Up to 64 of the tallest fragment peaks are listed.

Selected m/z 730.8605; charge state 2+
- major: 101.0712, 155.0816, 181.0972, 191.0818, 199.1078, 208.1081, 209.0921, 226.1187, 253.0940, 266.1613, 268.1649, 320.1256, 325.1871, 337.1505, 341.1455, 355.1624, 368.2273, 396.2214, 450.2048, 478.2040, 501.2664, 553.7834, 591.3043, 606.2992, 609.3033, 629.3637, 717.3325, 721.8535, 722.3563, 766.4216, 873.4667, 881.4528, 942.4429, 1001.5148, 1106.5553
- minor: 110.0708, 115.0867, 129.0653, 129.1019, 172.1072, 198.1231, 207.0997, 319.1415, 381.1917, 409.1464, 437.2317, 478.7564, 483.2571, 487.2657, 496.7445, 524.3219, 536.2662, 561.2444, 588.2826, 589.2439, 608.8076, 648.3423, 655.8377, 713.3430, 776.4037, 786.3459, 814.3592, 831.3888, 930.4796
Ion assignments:
501.2664  y6
337.1505  b3-H2O
606.2992  int PQDHK
209.0921  b2-H2O
226.1187  int PQ
553.7834  y11++
1106.5553  y11
101.0712  immonium Q
341.1455  int PQD
629.3637  y7
766.4216  y8
396.2214  int PGLGA
722.3563  parent-NH3++
266.1613  int HK
478.2040  int PQDH
721.8535  parent-H2O++
942.4429  b8-H2O
199.1078  a2
268.1649  int PGL
881.4528  y9
609.3033  y12-NH3++
155.0816  int PG
325.1871  int PGLG
253.0940  int DH
355.1624  b3
381.1917  int DHK
814.3592  b7-H2O
483.2571  y6-H2O
129.0653  int GA
496.7445  y10-NH3++
198.1231  int PQ-CO
110.0708  immonium H
608.8076  y12-H2O++
Putative IDs:
1) EPQPQDHKPGLGAS [90%]
PTMs: none
Monoisotopic mass: 1459.7056 Da
Precursor error: +0.6 ppm
Backbone bonds with an ion: 5 of 13
Order not shown by the fragments: E1-Q3, P4-Q5, P9-S14

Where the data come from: Recorded for this sample: run type: standard. Ions fragmented via HCD. Material: synthetic peptides.